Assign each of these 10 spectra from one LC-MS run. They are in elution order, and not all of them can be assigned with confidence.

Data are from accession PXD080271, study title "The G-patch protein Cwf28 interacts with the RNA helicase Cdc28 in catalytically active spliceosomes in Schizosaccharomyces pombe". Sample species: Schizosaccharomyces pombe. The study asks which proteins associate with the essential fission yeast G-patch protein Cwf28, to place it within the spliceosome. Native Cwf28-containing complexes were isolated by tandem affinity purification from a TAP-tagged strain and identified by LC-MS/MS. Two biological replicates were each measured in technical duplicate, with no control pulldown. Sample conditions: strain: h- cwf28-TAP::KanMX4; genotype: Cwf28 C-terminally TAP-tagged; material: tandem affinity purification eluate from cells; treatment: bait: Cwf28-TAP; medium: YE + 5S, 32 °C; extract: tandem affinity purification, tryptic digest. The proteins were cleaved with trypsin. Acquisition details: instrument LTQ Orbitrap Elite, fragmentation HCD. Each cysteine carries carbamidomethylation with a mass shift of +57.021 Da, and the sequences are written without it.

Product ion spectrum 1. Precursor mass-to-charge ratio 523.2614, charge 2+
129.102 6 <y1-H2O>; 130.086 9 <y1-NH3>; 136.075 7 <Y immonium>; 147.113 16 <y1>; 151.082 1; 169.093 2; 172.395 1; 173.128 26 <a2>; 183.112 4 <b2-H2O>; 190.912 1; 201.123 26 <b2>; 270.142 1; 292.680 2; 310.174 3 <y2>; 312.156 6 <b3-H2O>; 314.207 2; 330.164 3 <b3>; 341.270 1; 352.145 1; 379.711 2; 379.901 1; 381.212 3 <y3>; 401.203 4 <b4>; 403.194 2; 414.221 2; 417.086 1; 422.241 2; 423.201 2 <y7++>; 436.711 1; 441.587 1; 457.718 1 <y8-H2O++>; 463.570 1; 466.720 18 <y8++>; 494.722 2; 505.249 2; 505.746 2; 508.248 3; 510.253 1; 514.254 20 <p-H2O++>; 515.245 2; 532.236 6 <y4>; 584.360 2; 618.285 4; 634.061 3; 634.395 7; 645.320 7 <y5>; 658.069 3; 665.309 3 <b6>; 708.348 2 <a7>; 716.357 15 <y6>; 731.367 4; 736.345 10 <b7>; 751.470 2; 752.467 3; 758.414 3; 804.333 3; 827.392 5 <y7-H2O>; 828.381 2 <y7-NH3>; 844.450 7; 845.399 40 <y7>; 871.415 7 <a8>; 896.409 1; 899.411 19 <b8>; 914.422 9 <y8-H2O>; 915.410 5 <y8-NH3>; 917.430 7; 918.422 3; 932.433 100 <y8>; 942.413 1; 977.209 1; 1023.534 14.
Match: ISEAIEAYK plus a sodium ion in place of a proton (+21.982 Da), site not determined
Conf.: strong, 90%

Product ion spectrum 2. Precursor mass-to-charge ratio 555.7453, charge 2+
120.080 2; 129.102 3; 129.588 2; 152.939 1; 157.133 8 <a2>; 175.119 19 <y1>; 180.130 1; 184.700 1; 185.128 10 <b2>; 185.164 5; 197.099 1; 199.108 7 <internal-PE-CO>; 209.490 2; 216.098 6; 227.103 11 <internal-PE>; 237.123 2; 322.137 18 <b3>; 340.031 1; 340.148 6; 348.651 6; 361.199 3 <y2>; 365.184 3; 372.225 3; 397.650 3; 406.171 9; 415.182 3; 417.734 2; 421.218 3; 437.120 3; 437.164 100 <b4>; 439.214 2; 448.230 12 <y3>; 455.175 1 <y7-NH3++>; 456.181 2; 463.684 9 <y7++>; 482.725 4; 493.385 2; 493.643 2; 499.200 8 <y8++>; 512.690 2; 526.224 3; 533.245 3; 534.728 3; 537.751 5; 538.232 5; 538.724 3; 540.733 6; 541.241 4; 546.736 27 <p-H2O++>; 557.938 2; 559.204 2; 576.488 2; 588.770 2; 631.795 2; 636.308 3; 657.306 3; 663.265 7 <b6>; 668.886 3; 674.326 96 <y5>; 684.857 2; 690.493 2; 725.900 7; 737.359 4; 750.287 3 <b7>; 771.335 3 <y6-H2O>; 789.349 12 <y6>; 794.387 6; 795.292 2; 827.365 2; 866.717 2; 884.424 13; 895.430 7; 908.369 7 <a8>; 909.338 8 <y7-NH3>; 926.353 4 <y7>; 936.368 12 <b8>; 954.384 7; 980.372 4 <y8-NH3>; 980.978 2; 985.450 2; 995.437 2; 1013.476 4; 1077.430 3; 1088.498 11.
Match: LADDPESWR, carrying a sodium ion in place of a proton (+21.982 Da) at an undetermined site
Conf.: strong, 90%

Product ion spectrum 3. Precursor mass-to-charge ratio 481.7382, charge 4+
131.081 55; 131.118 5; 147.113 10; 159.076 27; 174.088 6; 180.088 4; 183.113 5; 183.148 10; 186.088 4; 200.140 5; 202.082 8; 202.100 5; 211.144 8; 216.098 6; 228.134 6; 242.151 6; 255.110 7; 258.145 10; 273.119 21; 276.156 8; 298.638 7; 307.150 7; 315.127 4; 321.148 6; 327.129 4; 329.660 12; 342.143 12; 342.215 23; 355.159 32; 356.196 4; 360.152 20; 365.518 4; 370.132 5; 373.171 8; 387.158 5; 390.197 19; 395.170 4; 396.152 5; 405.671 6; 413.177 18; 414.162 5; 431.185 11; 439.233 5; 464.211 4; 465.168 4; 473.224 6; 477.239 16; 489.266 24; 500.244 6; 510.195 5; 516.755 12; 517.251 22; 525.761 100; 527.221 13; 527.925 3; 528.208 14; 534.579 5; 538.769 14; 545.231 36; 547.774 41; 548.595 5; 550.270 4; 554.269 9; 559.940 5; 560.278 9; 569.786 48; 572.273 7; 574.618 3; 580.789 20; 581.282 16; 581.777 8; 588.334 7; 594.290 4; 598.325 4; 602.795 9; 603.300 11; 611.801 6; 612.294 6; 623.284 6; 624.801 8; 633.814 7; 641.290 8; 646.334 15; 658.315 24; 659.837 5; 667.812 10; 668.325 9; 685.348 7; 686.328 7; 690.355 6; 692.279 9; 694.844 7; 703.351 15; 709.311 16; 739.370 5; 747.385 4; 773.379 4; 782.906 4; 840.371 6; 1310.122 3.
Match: not identified

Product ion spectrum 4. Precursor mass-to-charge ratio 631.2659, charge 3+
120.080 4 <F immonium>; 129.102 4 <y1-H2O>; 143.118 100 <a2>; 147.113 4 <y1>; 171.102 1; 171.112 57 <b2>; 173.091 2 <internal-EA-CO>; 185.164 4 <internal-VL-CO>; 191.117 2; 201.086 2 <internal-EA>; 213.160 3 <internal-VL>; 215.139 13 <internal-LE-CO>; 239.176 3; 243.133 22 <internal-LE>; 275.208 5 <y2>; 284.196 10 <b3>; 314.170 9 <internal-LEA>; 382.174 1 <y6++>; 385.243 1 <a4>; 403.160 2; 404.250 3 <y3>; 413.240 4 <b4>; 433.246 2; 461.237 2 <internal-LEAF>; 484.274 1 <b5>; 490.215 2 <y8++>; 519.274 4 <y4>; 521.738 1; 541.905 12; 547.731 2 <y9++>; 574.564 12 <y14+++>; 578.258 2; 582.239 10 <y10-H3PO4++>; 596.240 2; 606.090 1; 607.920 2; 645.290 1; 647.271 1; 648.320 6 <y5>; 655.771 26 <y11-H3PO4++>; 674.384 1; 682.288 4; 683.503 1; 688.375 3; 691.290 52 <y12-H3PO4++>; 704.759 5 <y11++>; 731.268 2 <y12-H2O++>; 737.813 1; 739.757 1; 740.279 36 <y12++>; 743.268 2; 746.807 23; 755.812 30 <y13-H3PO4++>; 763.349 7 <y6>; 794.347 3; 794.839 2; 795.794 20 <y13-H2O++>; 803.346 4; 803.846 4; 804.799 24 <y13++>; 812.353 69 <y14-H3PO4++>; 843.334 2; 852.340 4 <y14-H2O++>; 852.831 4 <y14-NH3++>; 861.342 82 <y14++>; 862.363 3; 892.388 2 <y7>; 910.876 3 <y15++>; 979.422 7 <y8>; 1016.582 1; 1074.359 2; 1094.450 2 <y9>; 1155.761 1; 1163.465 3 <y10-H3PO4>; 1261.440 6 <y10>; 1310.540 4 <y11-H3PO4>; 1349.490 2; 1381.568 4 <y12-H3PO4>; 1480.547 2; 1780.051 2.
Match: AVLEAFS[+79.9663]DSEDEDEKK
Conf.: very strong, 99%

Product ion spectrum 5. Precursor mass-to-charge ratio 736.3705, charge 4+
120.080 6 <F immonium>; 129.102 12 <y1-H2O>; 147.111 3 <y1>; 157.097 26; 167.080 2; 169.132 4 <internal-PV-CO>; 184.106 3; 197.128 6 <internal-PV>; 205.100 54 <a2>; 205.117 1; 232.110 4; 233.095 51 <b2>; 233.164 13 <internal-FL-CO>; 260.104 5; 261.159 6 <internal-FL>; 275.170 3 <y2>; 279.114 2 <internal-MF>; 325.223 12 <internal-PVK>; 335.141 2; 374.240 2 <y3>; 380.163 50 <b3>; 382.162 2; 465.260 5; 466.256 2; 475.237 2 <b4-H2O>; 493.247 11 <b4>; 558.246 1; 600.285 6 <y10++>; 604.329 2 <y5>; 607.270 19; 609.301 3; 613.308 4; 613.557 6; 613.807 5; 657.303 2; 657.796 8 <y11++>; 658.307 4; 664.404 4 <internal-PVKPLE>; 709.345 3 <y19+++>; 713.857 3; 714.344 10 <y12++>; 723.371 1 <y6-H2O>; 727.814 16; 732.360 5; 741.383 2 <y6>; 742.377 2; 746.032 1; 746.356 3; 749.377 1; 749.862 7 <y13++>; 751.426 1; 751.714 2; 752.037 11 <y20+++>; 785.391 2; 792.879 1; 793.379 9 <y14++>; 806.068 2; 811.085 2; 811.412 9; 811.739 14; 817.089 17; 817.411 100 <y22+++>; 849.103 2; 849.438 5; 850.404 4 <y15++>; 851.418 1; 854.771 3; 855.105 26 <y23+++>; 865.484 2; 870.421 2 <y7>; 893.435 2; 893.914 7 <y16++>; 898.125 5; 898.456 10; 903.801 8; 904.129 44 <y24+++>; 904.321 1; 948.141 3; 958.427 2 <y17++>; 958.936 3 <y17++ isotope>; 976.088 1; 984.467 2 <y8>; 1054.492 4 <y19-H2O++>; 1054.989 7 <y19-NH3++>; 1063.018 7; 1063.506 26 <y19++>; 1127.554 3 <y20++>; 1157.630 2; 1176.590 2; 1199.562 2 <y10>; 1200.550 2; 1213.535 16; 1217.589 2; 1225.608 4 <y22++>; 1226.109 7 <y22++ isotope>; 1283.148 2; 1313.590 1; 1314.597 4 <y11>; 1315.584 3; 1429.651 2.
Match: TMFLPVKPLESNSALN[+0.9840]SQNEHTEVQK
Conf.: strong, 95%

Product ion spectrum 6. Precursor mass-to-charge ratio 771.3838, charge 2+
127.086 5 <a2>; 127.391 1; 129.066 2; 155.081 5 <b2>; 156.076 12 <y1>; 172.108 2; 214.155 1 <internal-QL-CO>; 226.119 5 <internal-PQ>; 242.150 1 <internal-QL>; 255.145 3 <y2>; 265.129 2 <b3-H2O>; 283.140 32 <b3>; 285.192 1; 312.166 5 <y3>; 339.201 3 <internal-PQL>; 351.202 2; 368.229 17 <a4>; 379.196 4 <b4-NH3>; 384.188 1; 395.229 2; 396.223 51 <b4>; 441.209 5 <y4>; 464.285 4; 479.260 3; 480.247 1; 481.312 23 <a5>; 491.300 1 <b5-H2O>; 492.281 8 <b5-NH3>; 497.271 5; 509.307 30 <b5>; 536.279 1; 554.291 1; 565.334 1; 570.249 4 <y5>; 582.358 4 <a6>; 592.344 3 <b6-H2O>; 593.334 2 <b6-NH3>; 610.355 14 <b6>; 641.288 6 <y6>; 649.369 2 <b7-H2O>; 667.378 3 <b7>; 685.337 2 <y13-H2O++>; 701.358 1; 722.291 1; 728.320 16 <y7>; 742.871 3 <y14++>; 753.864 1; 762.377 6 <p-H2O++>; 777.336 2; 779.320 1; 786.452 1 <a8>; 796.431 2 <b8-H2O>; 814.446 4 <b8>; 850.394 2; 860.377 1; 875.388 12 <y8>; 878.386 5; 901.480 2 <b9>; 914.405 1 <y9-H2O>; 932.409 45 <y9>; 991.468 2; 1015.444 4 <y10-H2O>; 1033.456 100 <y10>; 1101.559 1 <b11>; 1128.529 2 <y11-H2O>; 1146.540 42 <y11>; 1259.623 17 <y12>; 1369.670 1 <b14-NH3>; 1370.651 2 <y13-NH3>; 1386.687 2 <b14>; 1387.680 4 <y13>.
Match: GPQLITGFSAEEGVH
Conf.: very strong, 99%

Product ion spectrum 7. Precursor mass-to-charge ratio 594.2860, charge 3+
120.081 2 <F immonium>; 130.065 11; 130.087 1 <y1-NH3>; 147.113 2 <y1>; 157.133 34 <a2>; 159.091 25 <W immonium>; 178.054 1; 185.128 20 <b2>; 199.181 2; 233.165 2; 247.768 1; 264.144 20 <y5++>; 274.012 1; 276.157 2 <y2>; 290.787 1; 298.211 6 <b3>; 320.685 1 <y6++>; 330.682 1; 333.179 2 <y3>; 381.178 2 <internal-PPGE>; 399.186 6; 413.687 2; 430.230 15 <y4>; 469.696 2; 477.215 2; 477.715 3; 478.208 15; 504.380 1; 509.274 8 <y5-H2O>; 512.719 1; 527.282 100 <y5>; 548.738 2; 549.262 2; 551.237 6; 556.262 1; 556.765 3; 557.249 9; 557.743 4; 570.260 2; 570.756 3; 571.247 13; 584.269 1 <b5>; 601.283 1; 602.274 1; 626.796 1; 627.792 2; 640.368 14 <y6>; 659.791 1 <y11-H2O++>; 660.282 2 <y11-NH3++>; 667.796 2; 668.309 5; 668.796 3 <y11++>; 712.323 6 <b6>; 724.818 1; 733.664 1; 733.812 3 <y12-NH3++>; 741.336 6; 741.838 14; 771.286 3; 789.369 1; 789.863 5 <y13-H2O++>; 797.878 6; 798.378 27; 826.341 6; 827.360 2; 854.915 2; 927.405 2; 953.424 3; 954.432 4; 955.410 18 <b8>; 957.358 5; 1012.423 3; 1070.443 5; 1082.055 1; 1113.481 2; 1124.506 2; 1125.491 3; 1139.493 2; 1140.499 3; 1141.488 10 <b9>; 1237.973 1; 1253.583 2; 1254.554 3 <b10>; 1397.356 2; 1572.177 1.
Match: ALLFDQNEWLPPGEK plus an aluminium ion in place of three protons (+23.958 Da), site not determined
Conf.: strong, 90%

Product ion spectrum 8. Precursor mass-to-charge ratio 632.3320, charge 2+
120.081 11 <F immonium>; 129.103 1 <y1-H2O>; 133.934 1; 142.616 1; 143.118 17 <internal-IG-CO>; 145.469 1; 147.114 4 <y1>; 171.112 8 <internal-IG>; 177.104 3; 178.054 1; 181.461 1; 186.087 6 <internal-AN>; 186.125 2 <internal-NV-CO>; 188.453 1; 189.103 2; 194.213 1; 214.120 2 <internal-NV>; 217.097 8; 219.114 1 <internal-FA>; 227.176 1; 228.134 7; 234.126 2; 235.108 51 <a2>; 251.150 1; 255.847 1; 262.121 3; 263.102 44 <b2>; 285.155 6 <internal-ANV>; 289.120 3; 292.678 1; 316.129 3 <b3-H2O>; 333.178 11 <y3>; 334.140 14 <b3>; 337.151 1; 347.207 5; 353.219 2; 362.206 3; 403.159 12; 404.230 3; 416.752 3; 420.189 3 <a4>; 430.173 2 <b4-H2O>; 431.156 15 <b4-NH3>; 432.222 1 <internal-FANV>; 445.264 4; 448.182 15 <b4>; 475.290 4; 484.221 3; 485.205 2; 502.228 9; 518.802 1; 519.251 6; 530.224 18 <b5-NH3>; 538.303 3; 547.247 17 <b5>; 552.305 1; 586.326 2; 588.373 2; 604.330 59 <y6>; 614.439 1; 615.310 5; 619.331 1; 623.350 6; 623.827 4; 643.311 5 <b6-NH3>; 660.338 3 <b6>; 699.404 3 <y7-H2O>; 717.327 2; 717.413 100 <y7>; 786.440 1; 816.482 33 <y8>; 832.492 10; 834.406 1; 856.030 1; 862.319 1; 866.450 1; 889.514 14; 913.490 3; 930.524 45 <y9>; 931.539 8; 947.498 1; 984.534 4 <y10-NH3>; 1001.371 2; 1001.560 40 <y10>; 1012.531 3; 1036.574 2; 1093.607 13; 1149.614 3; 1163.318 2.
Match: N[+0.9840]FANVIGTIGEK
Conf.: moderate, 75%
Next best: anything else (very weak, 25%)

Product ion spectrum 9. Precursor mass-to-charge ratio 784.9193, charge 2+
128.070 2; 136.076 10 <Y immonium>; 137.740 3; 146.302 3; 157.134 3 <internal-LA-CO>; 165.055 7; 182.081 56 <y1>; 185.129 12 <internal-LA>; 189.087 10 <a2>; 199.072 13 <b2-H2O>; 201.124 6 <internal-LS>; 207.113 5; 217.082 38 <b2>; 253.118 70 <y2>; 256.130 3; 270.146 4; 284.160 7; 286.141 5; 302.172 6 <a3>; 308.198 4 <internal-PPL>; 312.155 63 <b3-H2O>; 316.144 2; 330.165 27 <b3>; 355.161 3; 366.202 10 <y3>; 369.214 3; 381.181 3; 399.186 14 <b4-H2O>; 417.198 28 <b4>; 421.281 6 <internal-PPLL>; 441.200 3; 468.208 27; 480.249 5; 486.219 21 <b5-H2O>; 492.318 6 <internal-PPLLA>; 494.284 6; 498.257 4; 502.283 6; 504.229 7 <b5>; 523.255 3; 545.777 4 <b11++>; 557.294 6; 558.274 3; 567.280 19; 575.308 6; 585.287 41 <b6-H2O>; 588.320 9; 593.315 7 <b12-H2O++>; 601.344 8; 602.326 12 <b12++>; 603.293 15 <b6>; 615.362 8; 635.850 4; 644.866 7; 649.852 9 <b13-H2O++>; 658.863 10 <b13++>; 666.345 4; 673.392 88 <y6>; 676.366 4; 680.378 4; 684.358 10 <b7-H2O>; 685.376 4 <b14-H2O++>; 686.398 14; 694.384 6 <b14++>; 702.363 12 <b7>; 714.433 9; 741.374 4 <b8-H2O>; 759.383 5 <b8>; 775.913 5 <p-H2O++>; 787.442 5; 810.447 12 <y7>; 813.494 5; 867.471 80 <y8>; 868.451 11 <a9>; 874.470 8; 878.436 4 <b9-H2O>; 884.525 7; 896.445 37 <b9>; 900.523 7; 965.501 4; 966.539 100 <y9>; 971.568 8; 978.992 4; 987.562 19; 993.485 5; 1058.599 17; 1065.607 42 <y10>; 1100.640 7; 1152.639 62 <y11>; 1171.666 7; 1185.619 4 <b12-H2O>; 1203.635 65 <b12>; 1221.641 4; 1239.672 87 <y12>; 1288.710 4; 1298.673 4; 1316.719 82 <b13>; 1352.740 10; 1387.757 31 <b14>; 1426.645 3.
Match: DTLSSVVGHPPLLAY
Conf.: very strong, 99%

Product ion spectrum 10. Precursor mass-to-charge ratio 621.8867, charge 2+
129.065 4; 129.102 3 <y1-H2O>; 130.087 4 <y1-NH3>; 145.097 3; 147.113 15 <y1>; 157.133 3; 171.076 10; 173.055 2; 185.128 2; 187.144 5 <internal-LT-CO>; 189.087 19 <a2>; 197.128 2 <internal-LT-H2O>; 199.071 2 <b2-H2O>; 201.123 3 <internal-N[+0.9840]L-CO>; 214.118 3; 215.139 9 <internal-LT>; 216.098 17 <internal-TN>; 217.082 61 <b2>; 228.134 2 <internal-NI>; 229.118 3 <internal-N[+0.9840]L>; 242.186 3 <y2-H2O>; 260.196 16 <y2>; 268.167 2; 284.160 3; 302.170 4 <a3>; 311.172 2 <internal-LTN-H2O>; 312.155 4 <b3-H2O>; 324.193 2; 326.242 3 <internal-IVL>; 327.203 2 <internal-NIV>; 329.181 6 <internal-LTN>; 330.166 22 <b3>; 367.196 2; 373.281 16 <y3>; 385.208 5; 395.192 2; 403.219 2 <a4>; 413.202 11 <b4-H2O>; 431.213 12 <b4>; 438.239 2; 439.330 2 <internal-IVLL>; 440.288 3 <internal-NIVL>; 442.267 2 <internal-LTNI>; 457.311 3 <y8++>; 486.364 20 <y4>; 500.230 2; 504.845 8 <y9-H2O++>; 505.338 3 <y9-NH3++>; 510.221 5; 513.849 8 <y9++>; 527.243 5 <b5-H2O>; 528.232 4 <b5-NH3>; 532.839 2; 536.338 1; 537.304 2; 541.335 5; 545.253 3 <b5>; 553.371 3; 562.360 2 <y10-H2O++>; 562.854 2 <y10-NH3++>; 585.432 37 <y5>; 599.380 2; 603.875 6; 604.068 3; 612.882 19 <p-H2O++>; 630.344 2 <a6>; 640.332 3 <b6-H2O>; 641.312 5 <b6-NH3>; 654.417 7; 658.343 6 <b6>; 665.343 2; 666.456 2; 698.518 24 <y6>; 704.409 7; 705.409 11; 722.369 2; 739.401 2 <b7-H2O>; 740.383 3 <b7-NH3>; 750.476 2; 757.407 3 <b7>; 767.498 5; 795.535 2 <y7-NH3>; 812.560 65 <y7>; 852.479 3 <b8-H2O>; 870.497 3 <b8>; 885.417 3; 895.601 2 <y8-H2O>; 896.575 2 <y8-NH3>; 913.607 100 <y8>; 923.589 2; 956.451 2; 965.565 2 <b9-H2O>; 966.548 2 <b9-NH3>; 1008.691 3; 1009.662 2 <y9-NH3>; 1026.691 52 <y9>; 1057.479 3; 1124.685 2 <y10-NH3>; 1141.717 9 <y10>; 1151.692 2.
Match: TN[+0.9840]LTNIVLLLK
Conf.: very strong, 99%